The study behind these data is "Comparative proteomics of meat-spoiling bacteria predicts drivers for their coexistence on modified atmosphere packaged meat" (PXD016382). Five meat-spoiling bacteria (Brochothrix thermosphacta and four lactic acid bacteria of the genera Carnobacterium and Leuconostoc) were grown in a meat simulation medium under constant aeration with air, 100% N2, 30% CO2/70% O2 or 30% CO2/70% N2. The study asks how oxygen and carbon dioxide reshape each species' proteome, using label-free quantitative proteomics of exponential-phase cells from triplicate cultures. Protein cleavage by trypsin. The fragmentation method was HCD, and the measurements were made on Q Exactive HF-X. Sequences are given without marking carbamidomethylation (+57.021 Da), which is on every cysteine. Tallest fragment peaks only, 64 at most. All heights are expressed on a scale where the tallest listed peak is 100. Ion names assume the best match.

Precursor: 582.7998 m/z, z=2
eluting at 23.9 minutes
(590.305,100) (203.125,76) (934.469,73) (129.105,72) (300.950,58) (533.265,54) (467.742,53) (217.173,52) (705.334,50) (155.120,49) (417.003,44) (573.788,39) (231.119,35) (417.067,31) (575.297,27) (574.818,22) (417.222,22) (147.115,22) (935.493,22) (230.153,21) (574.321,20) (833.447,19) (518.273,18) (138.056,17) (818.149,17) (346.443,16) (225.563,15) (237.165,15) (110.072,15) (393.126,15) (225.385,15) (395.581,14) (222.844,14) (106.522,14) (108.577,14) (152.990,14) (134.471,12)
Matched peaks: 147.115 y1; 590.305 y5; 705.334 y6; 417.222 y7++; 467.742 y8++; 533.265 y9++; 231.119 b2; 575.297 b5; 129.105 y1-H2O; 203.125 a2; 573.788 precursor-H2O++; 230.153 int TK
Peptide matches:
#1 VMTKDPSCVK: near certain
Molecular formula: C48H85N13O16S2 | Calculated monoisotopic mass: 1163.5679 Da | Matched intensity: 48% | Bonds covered: 6 of 9 | Protein: DRTGG domain-containing protein (RAK27_06340, A0AAW9JXN8) | Measured neutral mass: 1163.585 Da